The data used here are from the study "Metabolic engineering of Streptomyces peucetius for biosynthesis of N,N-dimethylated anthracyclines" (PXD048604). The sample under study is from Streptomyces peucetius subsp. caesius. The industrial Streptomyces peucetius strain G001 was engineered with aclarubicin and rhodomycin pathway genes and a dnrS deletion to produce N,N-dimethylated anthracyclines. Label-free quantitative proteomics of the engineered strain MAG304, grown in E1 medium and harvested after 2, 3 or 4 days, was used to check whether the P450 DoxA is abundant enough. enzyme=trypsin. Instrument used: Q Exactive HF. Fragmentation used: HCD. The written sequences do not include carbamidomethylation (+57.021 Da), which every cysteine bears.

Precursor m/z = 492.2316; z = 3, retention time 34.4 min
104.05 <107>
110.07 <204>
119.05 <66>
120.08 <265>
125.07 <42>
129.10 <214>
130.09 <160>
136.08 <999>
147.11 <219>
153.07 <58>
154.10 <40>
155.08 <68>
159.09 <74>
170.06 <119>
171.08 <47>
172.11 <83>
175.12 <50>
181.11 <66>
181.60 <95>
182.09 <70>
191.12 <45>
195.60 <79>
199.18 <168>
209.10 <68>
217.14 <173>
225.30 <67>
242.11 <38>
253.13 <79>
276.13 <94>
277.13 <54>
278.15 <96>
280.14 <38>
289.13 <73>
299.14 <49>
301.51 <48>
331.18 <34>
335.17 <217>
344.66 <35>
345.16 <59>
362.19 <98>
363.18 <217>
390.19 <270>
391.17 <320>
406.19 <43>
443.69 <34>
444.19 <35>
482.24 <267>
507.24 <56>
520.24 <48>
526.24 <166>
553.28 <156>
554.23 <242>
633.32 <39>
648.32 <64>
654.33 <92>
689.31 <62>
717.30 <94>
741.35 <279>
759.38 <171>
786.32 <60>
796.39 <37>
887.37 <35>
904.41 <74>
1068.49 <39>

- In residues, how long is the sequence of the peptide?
  Its length is 13 residues.

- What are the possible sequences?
  QAAHYYSTAFGMK
Estimated probability: 99%

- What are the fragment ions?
  immonium M (104.05), immonium H (110.07), immonium F (120.08), y1-18 (129.10), y1-17 (130.09), immonium Y (136.08), y1 (147.11), int(AH-28) (181.11), b2-18 (182.09), b4-18^2+ (195.60), int(AH) (209.10), b3-18 (253.13), int(AFG) (276.13), b5-18^2+ (277.13), y2 (278.15), int(AAH) (280.14), y3 (335.17), b4-18 (390.19), b4-17 (391.17), y4 (482.24), y5 (553.28), b5-17 (554.23), y6 (654.33), b6-17 (717.30), y7 (741.35), y8 (904.41)